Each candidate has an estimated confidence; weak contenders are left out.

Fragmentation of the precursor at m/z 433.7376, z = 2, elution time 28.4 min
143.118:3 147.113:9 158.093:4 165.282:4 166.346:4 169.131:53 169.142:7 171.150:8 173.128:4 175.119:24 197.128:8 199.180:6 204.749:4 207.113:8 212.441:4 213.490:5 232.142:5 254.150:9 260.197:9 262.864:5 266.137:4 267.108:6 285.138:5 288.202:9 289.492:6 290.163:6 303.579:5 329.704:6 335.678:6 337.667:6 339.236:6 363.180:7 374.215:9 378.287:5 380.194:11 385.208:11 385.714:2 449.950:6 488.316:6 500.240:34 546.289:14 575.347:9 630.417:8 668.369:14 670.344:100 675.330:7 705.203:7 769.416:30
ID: PVGIHMGR [near certain]
Elemental formula: C37H63N13O9S
Intensity explained: 55%
Measured neutral mass: 865.461 Da
What each peak is: 158.093 y1-NH3, 169.131 a2, 175.119 y1, 197.128 b2, 232.142 y2, 254.150 b3, 335.678 y6++, 363.180 y3, 385.208 y7++, 500.240 y4, 670.344 y6, 769.416 y7

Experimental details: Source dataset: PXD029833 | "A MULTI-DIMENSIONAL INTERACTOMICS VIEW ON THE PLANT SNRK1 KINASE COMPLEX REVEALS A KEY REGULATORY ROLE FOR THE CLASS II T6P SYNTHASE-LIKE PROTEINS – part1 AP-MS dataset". Species: Arabidopsis thaliana. Digestion was done with trypsin.